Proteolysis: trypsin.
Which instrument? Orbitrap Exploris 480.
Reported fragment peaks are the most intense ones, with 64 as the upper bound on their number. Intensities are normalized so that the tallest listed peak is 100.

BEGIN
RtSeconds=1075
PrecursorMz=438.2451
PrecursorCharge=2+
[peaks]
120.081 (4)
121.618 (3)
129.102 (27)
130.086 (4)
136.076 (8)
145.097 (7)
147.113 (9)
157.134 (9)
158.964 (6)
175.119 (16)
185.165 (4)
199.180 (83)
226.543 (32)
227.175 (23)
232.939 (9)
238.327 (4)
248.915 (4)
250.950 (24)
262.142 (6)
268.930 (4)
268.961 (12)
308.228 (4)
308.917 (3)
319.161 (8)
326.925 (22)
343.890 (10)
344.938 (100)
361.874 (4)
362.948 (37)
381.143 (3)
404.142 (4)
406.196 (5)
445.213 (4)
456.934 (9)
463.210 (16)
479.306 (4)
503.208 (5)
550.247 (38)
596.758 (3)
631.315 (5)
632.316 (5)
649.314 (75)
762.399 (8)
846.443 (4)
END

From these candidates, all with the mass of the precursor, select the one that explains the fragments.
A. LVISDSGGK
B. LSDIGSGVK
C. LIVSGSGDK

Candidate C: LIVSGSGDK. The matched b and y ions number 4 for A, 2 for B and 9 for C.

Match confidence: 99%
Assignments:
- y1, 147.11
- y2, 262.14
- y3, 319.16
- y4, 406.20
- y5, 463.21
- y6, 550.25
- y7, 649.31
- y8, 762.40
- b2, 227.18
- y1-H2O, 129.10
- y1-NH3, 130.09
- b3-H2O, 308.23
- a2, 199.18